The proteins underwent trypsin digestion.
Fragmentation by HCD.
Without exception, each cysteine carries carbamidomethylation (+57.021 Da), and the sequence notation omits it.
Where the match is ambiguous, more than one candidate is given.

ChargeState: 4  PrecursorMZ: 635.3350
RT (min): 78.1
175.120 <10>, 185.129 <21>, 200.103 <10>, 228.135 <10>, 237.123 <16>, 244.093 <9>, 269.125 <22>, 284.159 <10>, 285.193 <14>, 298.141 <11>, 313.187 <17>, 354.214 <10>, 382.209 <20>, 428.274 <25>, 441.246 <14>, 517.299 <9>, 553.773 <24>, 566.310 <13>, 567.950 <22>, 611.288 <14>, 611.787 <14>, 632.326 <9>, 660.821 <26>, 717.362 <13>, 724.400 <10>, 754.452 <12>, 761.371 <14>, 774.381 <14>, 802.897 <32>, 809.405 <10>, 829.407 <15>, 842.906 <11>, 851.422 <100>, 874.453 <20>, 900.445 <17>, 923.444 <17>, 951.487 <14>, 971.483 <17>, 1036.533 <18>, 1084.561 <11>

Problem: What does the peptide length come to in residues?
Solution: Residue count: 23.

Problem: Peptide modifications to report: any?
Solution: Negative.

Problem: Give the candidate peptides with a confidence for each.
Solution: AAGLQPVSIPGNLVDEFWTDRPR
Posterior probability: 0.99
Other possibilities: none in contention

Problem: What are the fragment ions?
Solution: 851.422 -> y14(2+) | 802.897 -> y13(2+) | 660.821 -> y10(2+) | 428.274 -> y3 | 553.773 -> y8(2+) | 269.125 -> int PGN | 567.950 -> y14(3+) | 382.209 -> int IPGN | 313.187 -> b4 | 285.193 -> a4 | 951.487 -> y16(2+) | 611.787 -> y9(2+) 13C | 441.246 -> b5 | 774.381 -> y12(2+) | 611.288 -> y9(2+) | 717.362 -> y11(2+) | 842.906 -> y14-NH3(2+) | 284.159 -> int PVS | 228.135 -> int NL | 200.103 -> b3 | 175.120 -> y1 | 724.400 -> b8

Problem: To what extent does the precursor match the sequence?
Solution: We calculate m/z 635.3329, so the error is +3.2 ppm.

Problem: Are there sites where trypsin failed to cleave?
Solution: Count: 0.